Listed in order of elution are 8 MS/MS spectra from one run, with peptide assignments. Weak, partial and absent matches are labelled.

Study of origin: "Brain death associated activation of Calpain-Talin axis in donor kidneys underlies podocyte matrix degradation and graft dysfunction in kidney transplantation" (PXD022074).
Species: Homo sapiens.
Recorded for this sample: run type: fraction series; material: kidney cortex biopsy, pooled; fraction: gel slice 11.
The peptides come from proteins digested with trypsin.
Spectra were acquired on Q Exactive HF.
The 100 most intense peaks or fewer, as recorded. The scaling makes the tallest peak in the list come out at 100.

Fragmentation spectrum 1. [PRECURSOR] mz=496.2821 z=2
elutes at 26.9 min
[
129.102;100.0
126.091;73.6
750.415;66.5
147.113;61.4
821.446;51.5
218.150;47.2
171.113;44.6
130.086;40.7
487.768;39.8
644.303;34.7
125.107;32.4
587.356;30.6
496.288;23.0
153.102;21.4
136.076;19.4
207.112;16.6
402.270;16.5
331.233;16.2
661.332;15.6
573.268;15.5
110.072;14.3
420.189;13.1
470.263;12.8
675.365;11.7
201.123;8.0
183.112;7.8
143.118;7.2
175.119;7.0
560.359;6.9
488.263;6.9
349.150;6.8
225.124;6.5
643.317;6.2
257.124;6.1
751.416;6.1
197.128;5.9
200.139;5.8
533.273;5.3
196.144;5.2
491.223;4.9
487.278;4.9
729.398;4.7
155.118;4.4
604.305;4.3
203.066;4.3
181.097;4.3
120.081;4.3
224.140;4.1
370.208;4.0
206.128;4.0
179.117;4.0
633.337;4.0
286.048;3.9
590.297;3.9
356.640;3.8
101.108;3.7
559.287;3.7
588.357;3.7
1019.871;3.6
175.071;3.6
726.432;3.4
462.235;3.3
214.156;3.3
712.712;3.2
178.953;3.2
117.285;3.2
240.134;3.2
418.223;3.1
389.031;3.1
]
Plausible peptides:
#1 (+42.01)-KAYGQALAK (0.90)
PTMs: acetylation on the N-terminus
From protein: Transketolase (TKT, P29401)
Stretches of unproven order: none
Peak annotations: 147.113 (y1+); 218.150 (y2+); 331.233 (y3+); 402.270 (y4+); 587.356 (y6+); 750.415 (y7+); 821.446 (y8+); 171.113 (b1+); 462.235 (b4+); 590.297 (b5+); 661.332 (b6+); 129.102 (y1-H2O+); 130.086 (y1-NH3+); 200.139 (y2-H2O+); 201.123 (y2-NH3+); 224.140 (b2-H2O+); 225.124 (b2-NH3+); 573.268 (b5-NH3+); 643.317 (b6-H2O+); 644.303 (b6-NH3+); 143.118 (a1+); 214.156 (a2+); 633.337 (a6+); 487.278 (prec-H2O++); 487.768 (prec-NH3++); 257.124 (internal GQA); 349.150 (internal YGQ); 370.208 (internal GQAL); 420.189 (internal AYGQ); 101.108 (K immonium); 136.076 (Y immonium); 588.357 (y6+ iso1); 751.416 (y7+ iso1)

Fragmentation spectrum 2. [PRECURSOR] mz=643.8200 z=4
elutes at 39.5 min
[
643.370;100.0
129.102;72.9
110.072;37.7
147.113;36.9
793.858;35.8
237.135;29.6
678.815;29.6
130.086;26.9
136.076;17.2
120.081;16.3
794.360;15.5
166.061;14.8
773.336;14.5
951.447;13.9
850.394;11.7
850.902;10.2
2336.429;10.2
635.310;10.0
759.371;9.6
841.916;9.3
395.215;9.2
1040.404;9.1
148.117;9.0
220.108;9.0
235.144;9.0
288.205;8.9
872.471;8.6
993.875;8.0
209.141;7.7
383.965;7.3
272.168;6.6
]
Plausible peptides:
#1 RPEFQTLLTESESEHGERVNGR picked at isotope +1 (0.60)
#2 none of these (0.40)
Peak annotations: 635.310 (y11++); 678.815 (y12++); 793.858 (y14++); 850.394 (y15++); 759.371 (b6+); 872.471 (b7+); 237.135 (b2-NH3+); 110.072 (H immonium); 120.081 (F immonium); 794.360 (y14++ iso1); 850.902 (y15++ iso1)

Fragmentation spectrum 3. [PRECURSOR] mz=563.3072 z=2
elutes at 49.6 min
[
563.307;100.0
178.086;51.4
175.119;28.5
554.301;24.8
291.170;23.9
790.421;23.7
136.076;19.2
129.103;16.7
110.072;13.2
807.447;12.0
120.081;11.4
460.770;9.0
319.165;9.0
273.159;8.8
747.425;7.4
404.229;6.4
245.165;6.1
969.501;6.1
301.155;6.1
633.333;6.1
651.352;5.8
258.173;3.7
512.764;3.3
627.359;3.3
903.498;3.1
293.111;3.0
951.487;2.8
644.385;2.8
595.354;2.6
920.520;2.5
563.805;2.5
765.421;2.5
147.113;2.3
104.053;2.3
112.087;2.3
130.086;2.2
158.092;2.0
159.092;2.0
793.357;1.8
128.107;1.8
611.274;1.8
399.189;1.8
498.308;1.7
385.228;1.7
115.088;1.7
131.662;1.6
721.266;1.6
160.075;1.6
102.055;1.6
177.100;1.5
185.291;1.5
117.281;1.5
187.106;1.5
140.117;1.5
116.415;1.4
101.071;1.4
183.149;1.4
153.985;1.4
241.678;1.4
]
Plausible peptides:
#1 (+42.01)-YLYEIARR (0.85)
#2 none of these (0.15)
PTMs: acetylation on the N-terminus
Stretches of unproven order: I5-R7
Peak annotations: 175.119 (y1+); 258.173 (y4++); 644.385 (y5+); 807.447 (y6+); 404.229 (y6++); 920.520 (y7+); 460.770 (y7++); 319.165 (b2+); 611.274 (b4+); 951.487 (b7+); 158.092 (y1-NH3+); 385.228 (y3-NH3+); 498.308 (y4-NH3+); 627.359 (y5-NH3+); 790.421 (y6-NH3+); 903.498 (y7-NH3+); 301.155 (b2-H2O+); 178.086 (a1+); 291.170 (a2+); 554.301 (prec-H2O++); 563.307 (prec++); 293.111 (internal YE); 102.055 (E immonium); 112.087 (R-NH3 immonium); 136.076 (Y immonium); 563.805 (prec++ iso1)

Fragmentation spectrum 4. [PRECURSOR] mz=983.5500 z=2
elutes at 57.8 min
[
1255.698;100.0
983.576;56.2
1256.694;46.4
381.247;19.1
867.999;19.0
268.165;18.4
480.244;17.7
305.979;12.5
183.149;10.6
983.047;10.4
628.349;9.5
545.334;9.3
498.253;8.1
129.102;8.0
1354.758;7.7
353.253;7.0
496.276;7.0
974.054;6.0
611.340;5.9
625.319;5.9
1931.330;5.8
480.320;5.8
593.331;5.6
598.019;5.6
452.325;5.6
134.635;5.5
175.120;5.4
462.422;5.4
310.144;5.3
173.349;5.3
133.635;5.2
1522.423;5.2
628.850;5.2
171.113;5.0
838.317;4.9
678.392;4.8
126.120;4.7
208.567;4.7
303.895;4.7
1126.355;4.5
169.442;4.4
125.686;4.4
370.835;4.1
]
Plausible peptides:
#1 ETPIGLVPKEGALDLSGLR picked at isotope +1 (0.90)
PTMs: none
From protein: Phosphoenolpyruvate carboxykinase [GTP], mitochondrial (PCK2, Q16822)
Stretches of unproven order: E1-T2, P3-G5, P8-D14, L15-L18
Peak annotations: 175.120 (y1+); 545.334 (y5+); 1255.698 (y12+); 628.349 (y12++); 1354.758 (y13+); 867.999 (y17++); 498.253 (b5+); 611.340 (b6+); 310.144 (b3-H2O+); 480.244 (b5-H2O+); 593.331 (b6-H2O+); 974.054 (prec-H2O++); 983.047 (prec++); 171.113 (internal IG); 268.165 (internal PIG); 381.247 (internal PIGL); 628.850 (y12++ iso1); 1256.694 (y12+ iso1)

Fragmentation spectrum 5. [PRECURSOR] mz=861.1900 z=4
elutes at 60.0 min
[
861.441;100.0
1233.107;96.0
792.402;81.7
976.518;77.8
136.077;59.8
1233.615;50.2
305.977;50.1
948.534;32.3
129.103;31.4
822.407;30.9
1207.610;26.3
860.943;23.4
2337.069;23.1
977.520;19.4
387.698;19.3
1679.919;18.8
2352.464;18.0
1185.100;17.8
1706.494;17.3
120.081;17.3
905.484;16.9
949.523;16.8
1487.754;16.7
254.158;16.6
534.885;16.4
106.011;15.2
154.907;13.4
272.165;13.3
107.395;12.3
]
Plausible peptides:
#1 NRGTVTYIAPPGNYDTSDVVLELEFEGVKEK picked at isotope +1 (0.60)
#2 none of these (0.40)
Peak annotations: 1207.610 (y10+); 1233.107 (y22++); 822.407 (y22+++); 136.077 (b2++); 792.402 (b7+); 905.484 (b8+); 976.518 (b9+); 129.103 (y1-H2O+); 272.165 (y5-NH3++); 387.698 (b7-H2O++); 120.081 (F immonium); 977.520 (b9+ iso1); 1233.615 (y22++ iso1)

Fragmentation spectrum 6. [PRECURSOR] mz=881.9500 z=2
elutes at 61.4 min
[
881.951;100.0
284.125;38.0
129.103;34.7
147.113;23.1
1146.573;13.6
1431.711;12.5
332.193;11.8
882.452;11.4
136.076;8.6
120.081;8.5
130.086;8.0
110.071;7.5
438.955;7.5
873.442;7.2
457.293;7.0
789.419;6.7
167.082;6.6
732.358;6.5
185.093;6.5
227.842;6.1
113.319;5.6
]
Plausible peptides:
#1 (+42.01)-RYTLNVLEDLGDGQK (0.30)
#2 none of these (0.70)
Peak annotations: 147.113 (y1+); 332.193 (y3+); 732.358 (y7+); 789.419 (b6+); 1146.573 (b9+); 1431.711 (b12+); 129.103 (y1-H2O+); 130.086 (y1-NH3+); 873.442 (prec-NH3++); 881.951 (prec++); 136.076 (Y immonium); 882.452 (prec++ iso1)

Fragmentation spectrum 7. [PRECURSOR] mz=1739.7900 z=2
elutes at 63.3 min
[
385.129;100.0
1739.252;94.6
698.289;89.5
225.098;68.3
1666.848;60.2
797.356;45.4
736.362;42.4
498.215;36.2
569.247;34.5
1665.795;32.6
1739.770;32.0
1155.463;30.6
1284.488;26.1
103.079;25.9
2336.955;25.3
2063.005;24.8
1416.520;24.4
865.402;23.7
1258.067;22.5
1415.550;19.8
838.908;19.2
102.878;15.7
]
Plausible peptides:
#1 SHC(+57.02)IAEVENDEMPADLPSLAADFVESKDVC(+57.02)K picked at isotope +2 (0.90)
PTMs: carbamidomethylation on C3 and carbamidomethylation on C30
From protein: Albumin (ALB, P02768)
Stretches of unproven order: S1-H2, E8-D10, E11-M12, P13-L16, P17-V24, S26-K31
Peak annotations: 736.362 (y6+); 865.402 (y7+); 1665.795 (y15+); 225.098 (b2+); 385.129 (b3+); 498.215 (b4+); 569.247 (b5+); 698.289 (b6+); 797.356 (b7+); 1155.463 (b10+); 1415.550 (b12+)

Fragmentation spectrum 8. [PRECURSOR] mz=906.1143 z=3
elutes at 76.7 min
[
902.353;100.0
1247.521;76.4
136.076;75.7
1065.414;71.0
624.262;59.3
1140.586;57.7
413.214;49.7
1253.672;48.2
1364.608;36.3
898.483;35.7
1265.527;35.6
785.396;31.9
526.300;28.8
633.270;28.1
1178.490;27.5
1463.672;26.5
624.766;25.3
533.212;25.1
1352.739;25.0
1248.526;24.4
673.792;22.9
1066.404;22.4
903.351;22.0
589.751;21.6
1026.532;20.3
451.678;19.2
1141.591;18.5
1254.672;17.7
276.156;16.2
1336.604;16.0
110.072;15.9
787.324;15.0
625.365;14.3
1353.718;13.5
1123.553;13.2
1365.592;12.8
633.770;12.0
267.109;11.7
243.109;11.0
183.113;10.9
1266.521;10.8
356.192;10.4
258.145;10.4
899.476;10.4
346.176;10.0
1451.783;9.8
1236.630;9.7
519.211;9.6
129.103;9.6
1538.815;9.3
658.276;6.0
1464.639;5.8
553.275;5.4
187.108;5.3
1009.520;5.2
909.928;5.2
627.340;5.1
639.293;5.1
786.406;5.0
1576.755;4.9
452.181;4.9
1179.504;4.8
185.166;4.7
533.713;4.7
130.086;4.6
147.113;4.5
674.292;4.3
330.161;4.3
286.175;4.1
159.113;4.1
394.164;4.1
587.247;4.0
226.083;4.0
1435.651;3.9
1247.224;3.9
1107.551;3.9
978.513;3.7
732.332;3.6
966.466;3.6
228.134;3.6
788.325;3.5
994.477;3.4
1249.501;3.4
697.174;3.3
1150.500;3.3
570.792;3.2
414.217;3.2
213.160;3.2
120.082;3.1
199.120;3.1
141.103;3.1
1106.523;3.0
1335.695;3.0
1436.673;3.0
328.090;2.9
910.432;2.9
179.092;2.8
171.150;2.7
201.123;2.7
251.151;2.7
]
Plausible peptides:
#1 (+42.01)-RMPC(+57.02)AEDYLSVVLNQLC(+57.02)VLHEK (0.65)
#2 none of these (0.35)
Peak annotations: 147.113 (y1+); 276.156 (y2+); 413.214 (y3+); 526.300 (y4+); 625.365 (y5+); 785.396 (y6+); 898.483 (y7+); 1026.532 (y8+); 1140.586 (y9+); 570.792 (y9++); 1253.672 (y10+); 627.340 (y10++); 1352.739 (y11+); 1451.783 (y12+); 1538.815 (y13+); 199.120 (b1+); 330.161 (b2+); 587.247 (b4+); 658.276 (b5+); 787.324 (b6+); 394.164 (b6++); 902.353 (b7+); 451.678 (b7++); 1065.414 (b8+); 533.212 (b8++); 1178.490 (b9+); 589.751 (b9++); 1265.527 (b10+); 633.270 (b10++); 1364.608 (b11+); 1463.672 (b12+); 732.332 (b12++); 1576.755 (b13+); 909.928 (b15++); 966.466 (b16++); 129.103 (y1-H2O+); 130.086 (y1-NH3+); 258.145 (y2-H2O+); 1009.520 (y8-NH3+); 1123.553 (y9-NH3+); 1236.630 (y10-NH3+); 1335.695 (y11-NH3+); 899.476 (y15-NH3++); 1247.521 (b10-H2O+); 624.262 (b10-H2O++); 673.792 (b11-H2O++); 1150.500 (a9+); 1336.604 (a11+); 159.113 (internal SV-CO); 183.113 (internal LS-H2O); 185.166 (internal VL-CO); 187.108 (internal SV); 201.123 (internal LS); 213.160 (internal VL); 228.134 (internal LN); 243.109 (internal NQ); 251.151 (internal LH); 267.109 (internal HE); 286.175 (internal SVV); 356.192 (internal LNQ); 110.072 (H immonium); 136.076 (Y immonium); 414.217 (y3+ iso1); 452.181 (b7++ iso1); 533.713 (b8++ iso1); 624.766 (b10-H2O++ iso1); 633.770 (b10++ iso1); 674.292 (b11-H2O++ iso1); 786.406 (y6+ iso1); 788.325 (b6+ iso1); 903.351 (b7+ iso1); 910.432 (b15++ iso1); 1141.591 (y9+ iso1); 1179.504 (b9+ iso1); 1248.526 (b10-H2O+ iso1); 1254.672 (y10+ iso1); 1266.521 (b10+ iso1)